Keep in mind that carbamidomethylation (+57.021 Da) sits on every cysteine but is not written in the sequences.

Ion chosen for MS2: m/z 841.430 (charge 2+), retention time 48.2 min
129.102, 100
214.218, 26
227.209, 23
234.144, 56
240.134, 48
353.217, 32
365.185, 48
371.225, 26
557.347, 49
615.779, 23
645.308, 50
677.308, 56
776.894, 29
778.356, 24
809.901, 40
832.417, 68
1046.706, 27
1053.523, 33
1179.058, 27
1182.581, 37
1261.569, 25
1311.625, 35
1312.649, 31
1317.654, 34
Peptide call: EKLEEFKDQAVMSK
P(correct): 90%
Modifications: none
Chemical formula: C73H120N18O25S
Cleavages seen: 6 of 13
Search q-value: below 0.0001
From protein: DNA polymerase I (polA, A0ABN3ZCW4)
Protein positions: 230-243
Organism: Bacillus atrophaeus
Order not fixed by the main ion series: K2-L3, F6-V11, S13-K14
Peak annotations: 129.102 is y1-H2O; 234.144 is y2; 240.134 is b2-H2O; 353.217 is b3-H2O; 365.185 is y3; 371.225 is b3; 776.894 is y13^2; 832.417 is precursor-H2O^2; 1053.523 is y9; 1182.581 is y10; 1311.625 is y11; 1317.654 is b11

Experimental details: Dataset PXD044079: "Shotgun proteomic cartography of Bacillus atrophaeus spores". Species: Bacillus atrophaeus ATCC 9372. The protease used was trypsin. Measured on Q Exactive HF.